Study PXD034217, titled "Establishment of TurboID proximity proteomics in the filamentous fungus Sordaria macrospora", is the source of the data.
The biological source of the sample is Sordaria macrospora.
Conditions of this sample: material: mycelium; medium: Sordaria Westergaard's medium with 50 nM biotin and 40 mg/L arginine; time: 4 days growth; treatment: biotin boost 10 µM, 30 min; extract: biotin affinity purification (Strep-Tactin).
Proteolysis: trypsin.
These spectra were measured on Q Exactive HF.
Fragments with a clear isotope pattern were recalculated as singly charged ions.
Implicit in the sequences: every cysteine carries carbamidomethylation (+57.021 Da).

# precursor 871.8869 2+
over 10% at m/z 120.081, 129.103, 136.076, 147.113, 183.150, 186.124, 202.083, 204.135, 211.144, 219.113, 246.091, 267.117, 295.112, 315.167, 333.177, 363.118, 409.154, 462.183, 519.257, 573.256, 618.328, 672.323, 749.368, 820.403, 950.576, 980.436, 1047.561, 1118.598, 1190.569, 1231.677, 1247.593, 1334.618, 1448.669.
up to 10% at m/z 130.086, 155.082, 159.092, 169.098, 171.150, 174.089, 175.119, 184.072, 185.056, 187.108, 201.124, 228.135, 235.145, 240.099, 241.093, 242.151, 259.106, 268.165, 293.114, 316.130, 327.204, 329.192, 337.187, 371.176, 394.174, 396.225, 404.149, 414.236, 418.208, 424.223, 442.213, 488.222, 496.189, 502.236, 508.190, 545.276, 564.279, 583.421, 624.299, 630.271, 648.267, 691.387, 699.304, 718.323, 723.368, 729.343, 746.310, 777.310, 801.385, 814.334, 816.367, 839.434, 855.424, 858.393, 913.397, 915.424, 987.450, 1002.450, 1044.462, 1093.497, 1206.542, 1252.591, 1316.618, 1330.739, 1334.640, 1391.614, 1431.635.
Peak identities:
m/z 147.11: y1 +K
m/z 204.14: y2 +G
m/z 333.18: y3 +E
m/z 519.26: y4 +W
m/z 618.33: y5 +V
m/z 749.37: y6 +M
m/z 820.40: y7 +A
m/z 980.44: y8 +C
m/z 1190.57: y10 +PI
m/z 1247.59: y11 +G
m/z 624.30: y11++
m/z 1334.62: y12 +S
m/z 1448.67: y13 +N
m/z 295.11: b2 +YM
m/z 409.15: b3 +N
m/z 496.19: b4 +S
m/z 129.10: y1-H2O
m/z 130.09: y1-NH3
m/z 186.12: y2-H2O
m/z 187.11: y2-NH3
m/z 315.17: y3-H2O
m/z 502.24: y4-NH3
m/z 1316.62: y12-H2O
m/z 1431.64: y13-NH3
m/z 746.31: b7-NH3
m/z 267.12: a2
m/z 155.08: GP internal
m/z 174.09: NS-CO internal
m/z 183.15: PI-CO internal
m/z 184.07: NS-H2O internal
m/z 202.08: NS internal
m/z 211.14: PI internal
m/z 241.09: NSG-H2O internal
m/z 246.09: MN internal
m/z 259.11: NSG internal
m/z 268.17: GPI internal
m/z 316.13: WE internal
m/z 363.12: CAM internal
m/z 371.18: PIC internal
m/z 442.21: PICA internal
m/z 462.18: CAMV internal
m/z 573.26: PICAM internal
m/z 672.32: PICAMV internal
m/z 136.08: Y immonium
m/z 159.09: W immonium
First choice: YMNSGPICAMVWEGK
Estimated confidence: 99%
Molecular formula: C76H115N19O22S3 | Species: Sordaria macrospora | Neutral mass: 1741.759 Da